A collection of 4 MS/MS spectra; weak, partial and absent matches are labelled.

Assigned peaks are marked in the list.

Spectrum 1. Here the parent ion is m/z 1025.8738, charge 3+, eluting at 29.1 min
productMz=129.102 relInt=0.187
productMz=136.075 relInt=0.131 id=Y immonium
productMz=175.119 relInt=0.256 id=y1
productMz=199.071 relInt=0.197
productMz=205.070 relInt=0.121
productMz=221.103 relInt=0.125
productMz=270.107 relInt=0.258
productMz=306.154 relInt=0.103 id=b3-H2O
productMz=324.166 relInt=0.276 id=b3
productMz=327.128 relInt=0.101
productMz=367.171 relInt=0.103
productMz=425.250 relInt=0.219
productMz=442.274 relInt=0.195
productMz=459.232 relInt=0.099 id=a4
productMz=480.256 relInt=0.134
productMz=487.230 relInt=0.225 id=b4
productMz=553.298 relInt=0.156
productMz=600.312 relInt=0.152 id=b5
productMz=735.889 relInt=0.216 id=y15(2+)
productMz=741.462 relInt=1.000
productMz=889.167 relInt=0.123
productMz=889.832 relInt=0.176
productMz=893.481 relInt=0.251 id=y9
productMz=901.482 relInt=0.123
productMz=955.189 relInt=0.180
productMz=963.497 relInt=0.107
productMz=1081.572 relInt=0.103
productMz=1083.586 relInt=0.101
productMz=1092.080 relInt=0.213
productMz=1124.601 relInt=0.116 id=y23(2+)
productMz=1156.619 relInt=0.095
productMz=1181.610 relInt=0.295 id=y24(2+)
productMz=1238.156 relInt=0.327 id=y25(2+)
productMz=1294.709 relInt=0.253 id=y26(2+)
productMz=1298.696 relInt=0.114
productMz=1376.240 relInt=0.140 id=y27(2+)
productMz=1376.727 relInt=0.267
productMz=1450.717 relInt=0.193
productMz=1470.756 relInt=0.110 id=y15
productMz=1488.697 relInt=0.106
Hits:
1. VSHYIINSSGPRPPVPPSPAQPPPGVSPSR selected as M+1 - 0.85

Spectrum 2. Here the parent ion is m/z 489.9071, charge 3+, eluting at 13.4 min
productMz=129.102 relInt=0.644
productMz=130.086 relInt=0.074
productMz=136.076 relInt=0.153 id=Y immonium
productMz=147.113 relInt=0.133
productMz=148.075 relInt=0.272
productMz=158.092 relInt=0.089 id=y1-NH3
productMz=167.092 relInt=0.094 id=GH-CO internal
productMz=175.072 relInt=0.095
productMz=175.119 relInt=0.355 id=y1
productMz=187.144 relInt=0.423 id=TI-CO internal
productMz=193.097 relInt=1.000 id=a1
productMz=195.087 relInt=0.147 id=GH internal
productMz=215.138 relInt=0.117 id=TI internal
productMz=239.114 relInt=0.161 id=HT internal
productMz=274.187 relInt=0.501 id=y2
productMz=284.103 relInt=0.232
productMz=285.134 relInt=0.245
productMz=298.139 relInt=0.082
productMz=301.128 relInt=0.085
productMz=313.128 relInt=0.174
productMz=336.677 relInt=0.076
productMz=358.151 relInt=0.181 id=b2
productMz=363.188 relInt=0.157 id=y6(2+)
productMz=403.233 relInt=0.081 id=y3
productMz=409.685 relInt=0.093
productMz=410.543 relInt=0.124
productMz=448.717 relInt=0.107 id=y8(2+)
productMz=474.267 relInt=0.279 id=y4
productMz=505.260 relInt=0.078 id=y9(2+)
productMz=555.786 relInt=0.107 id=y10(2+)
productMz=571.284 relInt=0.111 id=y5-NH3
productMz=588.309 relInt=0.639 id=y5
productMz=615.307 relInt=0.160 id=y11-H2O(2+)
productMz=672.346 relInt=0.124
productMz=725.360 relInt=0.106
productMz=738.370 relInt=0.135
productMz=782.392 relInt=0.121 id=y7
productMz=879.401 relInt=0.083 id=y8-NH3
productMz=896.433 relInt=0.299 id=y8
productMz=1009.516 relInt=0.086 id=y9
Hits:
1. [Carbamidomethyl]-YHTINGHNAEVR - 0.65
2. YH[Carbamidomethyl]TINGHNAEVR - 0.05

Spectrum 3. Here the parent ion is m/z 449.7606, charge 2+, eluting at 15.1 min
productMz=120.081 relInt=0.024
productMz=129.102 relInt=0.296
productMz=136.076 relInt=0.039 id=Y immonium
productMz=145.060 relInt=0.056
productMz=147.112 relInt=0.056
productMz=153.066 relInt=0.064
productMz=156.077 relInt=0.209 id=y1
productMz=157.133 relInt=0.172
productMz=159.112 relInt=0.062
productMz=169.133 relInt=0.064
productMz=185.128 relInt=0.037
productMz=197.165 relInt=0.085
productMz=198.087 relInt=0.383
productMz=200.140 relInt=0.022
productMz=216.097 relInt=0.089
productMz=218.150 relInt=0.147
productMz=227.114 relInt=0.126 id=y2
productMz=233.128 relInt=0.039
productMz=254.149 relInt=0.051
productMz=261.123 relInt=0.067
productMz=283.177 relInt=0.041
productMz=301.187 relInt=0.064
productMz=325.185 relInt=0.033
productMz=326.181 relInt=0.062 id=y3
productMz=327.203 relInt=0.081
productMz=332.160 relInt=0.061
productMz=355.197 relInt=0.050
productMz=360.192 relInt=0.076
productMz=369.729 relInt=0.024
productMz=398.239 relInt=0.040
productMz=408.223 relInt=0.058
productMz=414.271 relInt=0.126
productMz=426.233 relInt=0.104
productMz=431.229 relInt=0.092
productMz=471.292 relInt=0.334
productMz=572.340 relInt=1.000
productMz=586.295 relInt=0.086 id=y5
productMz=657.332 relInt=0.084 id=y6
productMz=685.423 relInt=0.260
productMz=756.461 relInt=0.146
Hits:
1. KIAPYVAH - 0.85

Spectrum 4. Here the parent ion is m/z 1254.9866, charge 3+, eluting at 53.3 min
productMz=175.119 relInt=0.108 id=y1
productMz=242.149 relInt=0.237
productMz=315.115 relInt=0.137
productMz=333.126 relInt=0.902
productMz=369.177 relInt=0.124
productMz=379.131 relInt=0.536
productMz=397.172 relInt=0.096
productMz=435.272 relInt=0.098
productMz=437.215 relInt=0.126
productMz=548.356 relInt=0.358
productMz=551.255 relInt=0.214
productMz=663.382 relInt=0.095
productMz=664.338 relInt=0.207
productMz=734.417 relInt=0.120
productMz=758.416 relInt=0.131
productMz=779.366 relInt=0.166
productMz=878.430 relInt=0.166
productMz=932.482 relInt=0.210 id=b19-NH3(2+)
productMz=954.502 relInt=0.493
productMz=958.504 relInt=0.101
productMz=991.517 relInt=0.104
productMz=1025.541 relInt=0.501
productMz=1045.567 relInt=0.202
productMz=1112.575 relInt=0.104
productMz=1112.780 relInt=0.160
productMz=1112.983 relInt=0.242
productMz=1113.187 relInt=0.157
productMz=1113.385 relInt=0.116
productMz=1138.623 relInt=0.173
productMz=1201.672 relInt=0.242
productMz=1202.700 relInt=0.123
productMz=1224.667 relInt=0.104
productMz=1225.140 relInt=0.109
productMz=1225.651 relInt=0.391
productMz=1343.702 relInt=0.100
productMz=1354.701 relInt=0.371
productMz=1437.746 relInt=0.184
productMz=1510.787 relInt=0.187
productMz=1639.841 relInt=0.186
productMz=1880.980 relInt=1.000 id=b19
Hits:
1. NLSPGAVESDVRGITGVDLFGTTDAVVKHVLEGHDR selected as M+2 - 0.50

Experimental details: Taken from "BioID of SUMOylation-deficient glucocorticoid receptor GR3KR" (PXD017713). Taxon: Homo sapiens. Protein cleavage by trypsin. Fragmentation by HCD; spectra measured on LTQ Orbitrap Elite.